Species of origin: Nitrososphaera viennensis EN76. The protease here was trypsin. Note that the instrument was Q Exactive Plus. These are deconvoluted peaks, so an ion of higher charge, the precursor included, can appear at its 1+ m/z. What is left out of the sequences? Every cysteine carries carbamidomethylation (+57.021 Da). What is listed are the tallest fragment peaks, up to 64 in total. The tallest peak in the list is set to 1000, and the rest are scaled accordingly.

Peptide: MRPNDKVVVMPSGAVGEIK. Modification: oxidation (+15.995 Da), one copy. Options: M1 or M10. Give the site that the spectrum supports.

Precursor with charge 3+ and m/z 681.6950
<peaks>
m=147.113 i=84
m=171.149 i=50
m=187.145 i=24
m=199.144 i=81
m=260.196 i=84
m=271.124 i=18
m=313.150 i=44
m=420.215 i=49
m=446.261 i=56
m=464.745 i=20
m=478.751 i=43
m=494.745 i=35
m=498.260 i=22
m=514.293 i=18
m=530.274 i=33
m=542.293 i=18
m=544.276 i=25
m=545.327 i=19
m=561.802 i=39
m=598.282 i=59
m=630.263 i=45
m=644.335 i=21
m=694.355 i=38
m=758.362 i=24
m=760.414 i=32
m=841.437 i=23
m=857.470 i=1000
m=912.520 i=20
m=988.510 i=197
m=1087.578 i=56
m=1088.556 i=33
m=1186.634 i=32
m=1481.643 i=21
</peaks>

Modification site M1, peptide M[Oxidation]RPNDKVVVMPSGAVGEIK. The ion evidence from b5 at 630.263, y10 at 988.510 and y11 at 1087.578 matches a modified M1 and not a modification on M10.

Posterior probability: 99%
Fragment matches: 147.113 [y1]; 260.196 [y2]; 446.261 [y4]; 545.327 [y5]; 760.414 [y8]; 857.470 [y9]; 988.510 [y10]; 1087.578 [y11]; 1186.634 [y12]; 630.263 [b5]; 758.362 [b6]; 478.751 [b8²⁺]; 420.215 [b7-H2O²⁺]; 171.149 [internal VV-CO]; 199.144 [internal VV]; 313.150 [internal PSGA]